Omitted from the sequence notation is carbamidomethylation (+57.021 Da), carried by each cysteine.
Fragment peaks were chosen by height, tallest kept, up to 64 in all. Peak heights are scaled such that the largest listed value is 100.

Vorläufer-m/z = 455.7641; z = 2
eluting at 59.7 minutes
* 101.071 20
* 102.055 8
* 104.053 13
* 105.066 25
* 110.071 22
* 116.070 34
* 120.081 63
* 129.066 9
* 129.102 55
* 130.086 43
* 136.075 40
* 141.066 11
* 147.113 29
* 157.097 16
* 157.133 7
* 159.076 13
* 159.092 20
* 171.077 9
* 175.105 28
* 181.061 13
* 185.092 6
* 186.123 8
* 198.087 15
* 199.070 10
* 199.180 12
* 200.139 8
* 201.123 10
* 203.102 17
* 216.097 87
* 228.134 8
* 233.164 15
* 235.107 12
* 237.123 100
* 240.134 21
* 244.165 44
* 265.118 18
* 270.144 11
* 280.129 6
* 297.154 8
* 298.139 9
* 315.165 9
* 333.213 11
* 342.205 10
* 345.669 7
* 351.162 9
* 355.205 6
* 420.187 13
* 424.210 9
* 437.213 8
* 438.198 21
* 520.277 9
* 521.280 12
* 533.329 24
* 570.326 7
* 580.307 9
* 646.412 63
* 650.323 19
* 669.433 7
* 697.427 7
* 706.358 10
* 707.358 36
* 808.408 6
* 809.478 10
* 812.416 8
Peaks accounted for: 147.113 = y(1); 333.213 = y(3); 533.329 = y(5); 646.412 = y(6); 809.478 = y(7); 265.118 = b(2); 129.102 = y(1)-H2O; 130.086 = y(1)-NH3; 237.123 = a(2); 136.075 = Y immonium
Possible peptides:
1. TYLSISVK [99%]
PTMs: none; Formula: C42H71N9O13; Monoisotopic mass: 909.5171 Da; Backbone bonds with an ion: 5 of 7; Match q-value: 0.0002; Neutral mass: 909.514 Da

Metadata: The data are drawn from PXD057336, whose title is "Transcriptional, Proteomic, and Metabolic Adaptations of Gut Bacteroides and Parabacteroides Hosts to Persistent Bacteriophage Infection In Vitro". Digested with trypsin. MS2 spectra: HCD, acquired on Orbitrap Exploris 480.